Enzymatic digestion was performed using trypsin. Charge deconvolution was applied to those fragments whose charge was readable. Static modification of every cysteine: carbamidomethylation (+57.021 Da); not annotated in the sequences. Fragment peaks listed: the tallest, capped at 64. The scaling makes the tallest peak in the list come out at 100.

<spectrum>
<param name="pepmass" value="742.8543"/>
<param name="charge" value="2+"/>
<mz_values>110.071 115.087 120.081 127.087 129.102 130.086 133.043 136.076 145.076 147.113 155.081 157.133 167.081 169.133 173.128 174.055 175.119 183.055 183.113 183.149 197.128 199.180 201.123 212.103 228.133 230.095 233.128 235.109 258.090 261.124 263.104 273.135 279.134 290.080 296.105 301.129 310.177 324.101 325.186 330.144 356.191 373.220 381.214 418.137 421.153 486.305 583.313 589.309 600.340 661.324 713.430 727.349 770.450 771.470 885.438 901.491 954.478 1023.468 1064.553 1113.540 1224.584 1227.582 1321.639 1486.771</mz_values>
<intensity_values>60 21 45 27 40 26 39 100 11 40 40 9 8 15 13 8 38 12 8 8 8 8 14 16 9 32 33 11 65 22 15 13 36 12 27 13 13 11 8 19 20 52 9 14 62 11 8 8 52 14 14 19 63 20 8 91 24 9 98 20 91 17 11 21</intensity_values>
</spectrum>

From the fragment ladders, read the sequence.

Neutral precursor mass: 1483.694 Da, from m/z 742.8543 at charge 2+.

y ions in order from the C-terminus, measured from water plus a proton (19.018):
y1 175.119: +156.101 = R
y3 373.220: +198.101 = tentatively P + T, order unknown
y4 486.305: +113.085 = L/I
y5 600.340: +114.035 = N
y6 713.430: +113.090 = L/I
y7 770.450: +57.020 = G
y8 901.491: +131.041 = M
y9 1064.553: +163.062 = Y
y10 1224.584: +160.031 = C(+57.02)
y11 1321.639: +97.055 = P
What remains between the final y ion and the whole peptide (MH+)? 163.06 = Y

Series: b; read from: N-terminus; start: a proton (1.007):
b2 261.124: +260.117 = tentatively L/I + M(+15.99), or P + Y, order unknown
b3 421.153: +160.029 = C(+57.02)

That gives YPCYMGLNL{198.101}R; these steps do not settle the rest. I and L are not distinguished.

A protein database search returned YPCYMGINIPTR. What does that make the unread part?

198.101 Da is PT, whose residues add up to 198.100.
Total: 1483.695 Da calculated, 1483.694 Da from the precursor.

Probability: 0.99
Peak assignments: imm. C(cam) (133.043), imm. Y (136.076), y1 (175.119), internal-IN (228.133), internal-PC-CO (230.095), a2 (233.128), internal-PC (258.090), b2 (261.124), internal-CY-CO (296.105), internal-CY (324.101), internal-NIP (325.186), y3-NH3 (356.191), y3 (373.220), b3 (421.153), y4 (486.305), y5-NH3 (583.313), y5 (600.340), y11²⁺ (661.324), y6 (713.430), y7 (770.450), y8 (901.491), y9 (1064.553), y10 (1224.584), y11 (1321.639)